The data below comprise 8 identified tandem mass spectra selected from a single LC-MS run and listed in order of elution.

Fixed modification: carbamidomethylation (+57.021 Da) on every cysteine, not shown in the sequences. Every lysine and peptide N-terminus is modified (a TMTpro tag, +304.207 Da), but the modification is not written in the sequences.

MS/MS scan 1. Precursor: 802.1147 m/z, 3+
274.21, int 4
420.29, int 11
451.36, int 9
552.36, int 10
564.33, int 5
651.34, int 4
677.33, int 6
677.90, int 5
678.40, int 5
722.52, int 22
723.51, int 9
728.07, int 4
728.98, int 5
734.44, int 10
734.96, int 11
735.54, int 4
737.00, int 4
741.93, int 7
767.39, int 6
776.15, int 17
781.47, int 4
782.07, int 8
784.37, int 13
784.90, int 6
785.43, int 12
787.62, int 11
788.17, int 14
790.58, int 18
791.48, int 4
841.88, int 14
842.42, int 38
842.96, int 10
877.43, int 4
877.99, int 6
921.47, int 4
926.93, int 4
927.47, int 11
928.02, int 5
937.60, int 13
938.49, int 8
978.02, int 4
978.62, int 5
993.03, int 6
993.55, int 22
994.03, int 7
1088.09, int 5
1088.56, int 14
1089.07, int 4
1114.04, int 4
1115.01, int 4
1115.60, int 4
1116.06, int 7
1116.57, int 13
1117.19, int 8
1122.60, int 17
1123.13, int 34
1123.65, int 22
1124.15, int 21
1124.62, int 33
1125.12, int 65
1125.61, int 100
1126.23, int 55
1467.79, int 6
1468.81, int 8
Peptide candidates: {"DGSLLFPAINVNDAVTK and a sodium ion in place of a proton (+21.982 Da), position not fixed by the fragments": "fairly confident"}
Peak assignments:
y(1)	451.36
y(2)	552.36
y(3)	651.34
y(4)	722.52
y(11)	1467.79
y(11)²⁺	734.44
y(16)²⁺	993.55
b(1)	420.29
b(3)	564.33
b(4)	677.33
b(5)	790.58
b(6)	937.60
b(13)²⁺	842.42
b(14)²⁺	877.43
b(15)²⁺	927.47
y(4) 13C	723.51
b(5) 13C	791.48
b(6) 13C	938.49

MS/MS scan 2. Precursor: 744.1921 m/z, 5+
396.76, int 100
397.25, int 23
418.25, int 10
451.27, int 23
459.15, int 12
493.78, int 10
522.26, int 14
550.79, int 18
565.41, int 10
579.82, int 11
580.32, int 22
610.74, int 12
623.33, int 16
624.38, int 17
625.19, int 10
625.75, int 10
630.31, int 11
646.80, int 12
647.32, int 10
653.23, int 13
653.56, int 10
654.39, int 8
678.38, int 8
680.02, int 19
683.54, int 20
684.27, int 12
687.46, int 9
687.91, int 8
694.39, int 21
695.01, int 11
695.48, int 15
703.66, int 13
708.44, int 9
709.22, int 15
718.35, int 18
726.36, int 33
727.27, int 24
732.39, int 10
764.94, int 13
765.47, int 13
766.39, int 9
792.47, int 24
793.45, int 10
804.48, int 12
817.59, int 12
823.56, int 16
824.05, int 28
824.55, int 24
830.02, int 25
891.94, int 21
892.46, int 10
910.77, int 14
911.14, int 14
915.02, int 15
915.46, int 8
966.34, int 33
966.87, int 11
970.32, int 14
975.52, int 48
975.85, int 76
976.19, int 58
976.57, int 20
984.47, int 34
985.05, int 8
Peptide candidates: {"SNFLGYGGFPATICTSVNEVVVHGIPDEK selected as M+1": "fairly confident"}
Calculated monoisotopic mass: 3714.9213 Da; Share of listed intensity explained: 20%
Peak assignments:
y(1)	451.27
y(2)	580.32
y(4)	792.47
y(4)²⁺	396.76
y(25)³⁺	984.47
b(3)	653.23
b(5)	823.56
y(4) 13C	793.45

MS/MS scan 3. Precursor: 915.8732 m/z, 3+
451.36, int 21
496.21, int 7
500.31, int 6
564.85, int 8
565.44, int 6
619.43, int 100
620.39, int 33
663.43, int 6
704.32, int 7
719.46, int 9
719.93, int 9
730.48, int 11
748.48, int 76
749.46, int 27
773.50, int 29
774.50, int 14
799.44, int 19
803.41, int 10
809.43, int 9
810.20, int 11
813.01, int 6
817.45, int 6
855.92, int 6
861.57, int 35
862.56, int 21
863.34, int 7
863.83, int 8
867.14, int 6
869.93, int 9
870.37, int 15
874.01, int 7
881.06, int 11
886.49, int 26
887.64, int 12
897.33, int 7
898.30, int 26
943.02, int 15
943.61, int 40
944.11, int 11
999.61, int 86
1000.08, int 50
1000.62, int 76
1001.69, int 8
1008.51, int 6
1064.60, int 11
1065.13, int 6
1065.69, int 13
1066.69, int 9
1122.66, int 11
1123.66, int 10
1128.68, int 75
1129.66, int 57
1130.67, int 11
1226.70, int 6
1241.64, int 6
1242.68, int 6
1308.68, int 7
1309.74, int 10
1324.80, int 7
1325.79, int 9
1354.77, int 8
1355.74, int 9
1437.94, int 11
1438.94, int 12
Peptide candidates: {"NVAAIIIEPVLGEGGFIEPAK": "confident"}
Calculated monoisotopic mass: 2744.5973 Da; Share of listed intensity explained: 60%; Specificity: one end was not made by the enzyme
Peak assignments:
y(1)	451.36
y(3)	619.43
y(4)	748.48
y(5)	861.57
y(6)	1008.51
y(7)	1065.69
y(8)	1122.66
y(10)	1308.68
y(13)²⁺	809.43
y(14)²⁺	874.01
b(5)	773.50
b(6)	886.49
b(8)	1128.68
b(8)²⁺	564.85
b(10)	1324.80
b(11)	1437.94
b(11)²⁺	719.46
b(15)²⁺	869.93
b(16)²⁺	943.02
b(17)²⁺	1000.08
b(18)²⁺	1064.60
y(4)-H2O	730.48
y(3) 13C	620.39
y(4) 13C	749.46
b(5) 13C	774.50
y(5) 13C	862.56
b(6) 13C	887.64
y(7) 13C	1066.69
b(8) 13C	1129.66
b(11) 13C	1438.94

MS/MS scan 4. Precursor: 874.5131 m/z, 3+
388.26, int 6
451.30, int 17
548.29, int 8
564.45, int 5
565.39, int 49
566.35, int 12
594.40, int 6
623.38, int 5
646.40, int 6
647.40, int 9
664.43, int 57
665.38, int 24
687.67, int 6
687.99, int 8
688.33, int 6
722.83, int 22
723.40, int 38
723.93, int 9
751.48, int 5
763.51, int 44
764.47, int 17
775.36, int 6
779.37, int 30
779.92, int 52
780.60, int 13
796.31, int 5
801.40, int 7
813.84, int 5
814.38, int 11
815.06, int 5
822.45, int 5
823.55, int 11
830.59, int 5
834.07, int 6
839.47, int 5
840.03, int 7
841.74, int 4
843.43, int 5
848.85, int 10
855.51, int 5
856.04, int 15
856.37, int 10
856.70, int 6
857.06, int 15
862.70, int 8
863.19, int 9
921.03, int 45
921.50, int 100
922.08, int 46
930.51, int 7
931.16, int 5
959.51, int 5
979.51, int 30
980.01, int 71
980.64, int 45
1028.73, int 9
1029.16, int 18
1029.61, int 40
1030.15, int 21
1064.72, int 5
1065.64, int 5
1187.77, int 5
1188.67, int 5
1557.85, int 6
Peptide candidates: {"LIIAEDVEGEALSTLVVNK": "fairly confident"}
Calculated monoisotopic mass: 2620.5184 Da; Share of listed intensity explained: 49%; Specificity: one end was not made by the enzyme
Peak assignments:
y(1)	451.30
y(2)	565.39
y(3)	664.43
y(4)	763.51
y(7)	1064.72
b(6)	959.51
b(8)	1187.77
b(11)²⁺	722.83
b(12)	1557.85
b(12)²⁺	779.92
b(16)²⁺	980.01
b(17)²⁺	1029.16
y(2)-NH3	548.29
y(3)-H2O	646.40
y(3)-NH3	647.40
y(16)-H2O²⁺	980.64
b(15)-H2O²⁺	921.03
b(13)-H2O²⁺ or b(13)-NH3²⁺	814.38
y(2) 13C	566.35
y(3) 13C	665.38
y(4) 13C	764.47

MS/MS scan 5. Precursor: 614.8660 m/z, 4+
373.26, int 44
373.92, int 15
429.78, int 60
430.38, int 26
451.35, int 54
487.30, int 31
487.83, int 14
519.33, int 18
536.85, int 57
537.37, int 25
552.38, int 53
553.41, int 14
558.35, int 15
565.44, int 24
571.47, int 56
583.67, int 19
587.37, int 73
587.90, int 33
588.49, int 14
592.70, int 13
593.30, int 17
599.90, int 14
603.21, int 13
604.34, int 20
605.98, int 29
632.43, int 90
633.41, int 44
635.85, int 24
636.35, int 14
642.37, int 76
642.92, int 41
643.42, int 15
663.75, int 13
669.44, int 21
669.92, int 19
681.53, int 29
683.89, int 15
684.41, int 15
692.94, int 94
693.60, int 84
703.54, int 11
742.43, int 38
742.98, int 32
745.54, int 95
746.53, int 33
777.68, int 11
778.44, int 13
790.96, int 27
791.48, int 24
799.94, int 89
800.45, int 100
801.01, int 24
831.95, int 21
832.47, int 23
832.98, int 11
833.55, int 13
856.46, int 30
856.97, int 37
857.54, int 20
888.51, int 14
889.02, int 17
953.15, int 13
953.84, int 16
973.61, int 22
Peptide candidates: {"DVLLLDVTPLSLGIETK plus a sodium ion in place of a proton (+21.982 Da), site not determined": "fairly confident"}
Peak assignments:
y(1)	451.35
y(2)	552.38
y(3)	703.54
y(9)²⁺	642.37
y(11)²⁺	742.43
y(12)²⁺	799.94
y(13)²⁺	856.97
b(2)	519.33
b(3)	632.43
b(4)	745.54
b(6)	973.61
b(8)²⁺	587.37
b(9)²⁺	635.85
b(15)²⁺	953.15
a(3)	604.34
y(2) 13C	553.41
b(3) 13C	633.41
b(4) 13C	746.53

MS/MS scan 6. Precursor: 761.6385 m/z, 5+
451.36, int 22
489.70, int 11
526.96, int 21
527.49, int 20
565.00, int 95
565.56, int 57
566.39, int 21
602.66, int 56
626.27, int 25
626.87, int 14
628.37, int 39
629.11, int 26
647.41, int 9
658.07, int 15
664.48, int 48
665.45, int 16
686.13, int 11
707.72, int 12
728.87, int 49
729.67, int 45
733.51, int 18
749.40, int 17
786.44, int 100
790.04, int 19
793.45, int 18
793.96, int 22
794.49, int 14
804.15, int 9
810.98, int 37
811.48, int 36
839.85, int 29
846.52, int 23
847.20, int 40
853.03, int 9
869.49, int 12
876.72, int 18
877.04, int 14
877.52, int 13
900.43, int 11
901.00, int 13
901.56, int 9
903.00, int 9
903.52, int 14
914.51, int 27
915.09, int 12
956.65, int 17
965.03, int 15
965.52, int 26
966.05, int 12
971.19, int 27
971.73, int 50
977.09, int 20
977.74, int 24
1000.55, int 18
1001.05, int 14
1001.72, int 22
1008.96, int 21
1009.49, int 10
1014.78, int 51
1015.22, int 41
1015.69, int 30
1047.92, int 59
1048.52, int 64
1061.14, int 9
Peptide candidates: {"VM(+15.99)QSGKPLLIIAEDVEGEALSTLVVNK, carrying a sodium ion in place of a proton (+21.982 Da) at an undetermined site": "fairly confident"}
Peak assignments:
y(1)	451.36
y(2)	565.56
y(3)	664.48
y(5)	876.72
y(6)	977.74
y(15)²⁺	965.03
y(16)²⁺	1000.55
b(6)²⁺	628.37
b(8)²⁺	733.51
b(9)²⁺	790.04
b(4)-NH3	749.40
y(2) 13C	566.39
y(3) 13C	665.45

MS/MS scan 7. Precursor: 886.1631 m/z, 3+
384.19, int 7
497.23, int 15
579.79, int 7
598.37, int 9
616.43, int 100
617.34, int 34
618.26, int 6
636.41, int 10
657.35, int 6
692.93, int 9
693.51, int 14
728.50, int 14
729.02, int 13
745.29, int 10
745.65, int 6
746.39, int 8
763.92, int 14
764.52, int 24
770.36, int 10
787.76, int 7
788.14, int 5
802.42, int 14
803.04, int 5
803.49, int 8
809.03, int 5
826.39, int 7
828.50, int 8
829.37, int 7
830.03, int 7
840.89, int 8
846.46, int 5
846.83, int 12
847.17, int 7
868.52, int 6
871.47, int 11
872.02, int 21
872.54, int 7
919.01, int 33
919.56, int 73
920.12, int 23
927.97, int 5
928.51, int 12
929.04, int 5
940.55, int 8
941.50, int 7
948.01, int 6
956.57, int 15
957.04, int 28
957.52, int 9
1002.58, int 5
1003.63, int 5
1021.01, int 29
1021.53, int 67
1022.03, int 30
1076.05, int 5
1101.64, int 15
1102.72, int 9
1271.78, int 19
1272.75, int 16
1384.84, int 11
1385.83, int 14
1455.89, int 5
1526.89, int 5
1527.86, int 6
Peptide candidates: {"LVDIGEAVGIIAAQSIGEPGTQLT": "fairly confident"}
Calculated monoisotopic mass: 2655.4656 Da; Share of listed intensity explained: 46%; Specificity: one end was not made by the enzyme
Peak assignments:
y(6)	616.43
y(7)	745.29
y(8)	802.42
y(14)	1385.83
b(8)	1101.64
b(10)	1271.78
b(10)²⁺	636.41
b(11)	1384.84
b(11)²⁺	692.93
b(12)	1455.89
b(13)	1526.89
b(13)²⁺	763.92
b(15)²⁺	871.47
b(16)²⁺	928.51
b(17)²⁺	957.04
b(18)²⁺	1021.53
y(6)-H2O	598.37
b(16)-H2O²⁺	919.01
y(6) 13C	617.34
b(8) 13C	1102.72

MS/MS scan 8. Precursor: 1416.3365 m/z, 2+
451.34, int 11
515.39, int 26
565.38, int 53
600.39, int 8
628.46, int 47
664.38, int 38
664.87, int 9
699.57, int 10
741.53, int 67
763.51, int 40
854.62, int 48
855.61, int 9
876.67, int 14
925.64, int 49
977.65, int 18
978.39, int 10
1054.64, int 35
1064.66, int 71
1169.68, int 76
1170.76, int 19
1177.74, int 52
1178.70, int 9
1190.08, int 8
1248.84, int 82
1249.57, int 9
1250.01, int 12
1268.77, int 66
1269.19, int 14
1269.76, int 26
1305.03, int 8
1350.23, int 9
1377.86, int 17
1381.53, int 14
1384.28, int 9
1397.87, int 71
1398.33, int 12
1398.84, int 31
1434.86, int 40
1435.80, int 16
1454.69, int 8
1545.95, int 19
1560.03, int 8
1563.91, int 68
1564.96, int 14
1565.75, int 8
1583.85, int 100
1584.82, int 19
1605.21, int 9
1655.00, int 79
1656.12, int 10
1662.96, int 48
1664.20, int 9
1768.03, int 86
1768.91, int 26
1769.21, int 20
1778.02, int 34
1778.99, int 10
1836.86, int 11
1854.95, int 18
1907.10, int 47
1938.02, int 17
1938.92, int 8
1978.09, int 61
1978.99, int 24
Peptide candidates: {"PLLIIAEDVEGEALSTLVVNK": "confident"}
Calculated monoisotopic mass: 2830.6553 Da; Share of listed intensity explained: 87%
Peak assignments:
y(1)	451.34
y(2)	565.38
y(3)	664.38
y(4)	763.51
y(5)	876.67
y(6)	977.65
y(7)	1064.66
y(8)	1177.74
y(9)	1248.84
y(10)	1377.86
y(11)	1434.86
y(12)	1563.91
y(13)	1662.96
y(14)	1778.02
y(15)	1907.10
y(16)	1978.09
b(2)	515.39
b(3)	628.46
b(4)	741.53
b(5)	854.62
b(6)	925.64
b(7)	1054.64
b(8)	1169.68
b(9)	1268.77
b(10)	1397.87
b(11)	1454.69
b(12)	1583.85
b(13)	1655.00
b(14)	1768.03
b(15)	1854.95
y(12)-H2O	1545.95
b(16)-H2O	1938.02
a(3)	600.39
b(5) 13C	855.61
b(8) 13C	1170.76
y(8) 13C	1178.70
y(11) 13C	1435.80
y(12) 13C	1564.96
b(12) 13C	1584.82
b(13) 13C	1656.12
b(14) 13C	1768.91
y(14) 13C	1778.99
b(16)-H2O 13C	1938.92
y(16) 13C	1978.99

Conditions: Species of origin: Streptomyces formicae. Conditions of this sample: material: whole-cell biomass; medium: SFM agar; time: 5 days growth. Digestion was done with trypsin. The fragmentation method was CID, and the measurements were made on Orbitrap Eclipse. MS2 resolution: low (0.5 m/z tolerance).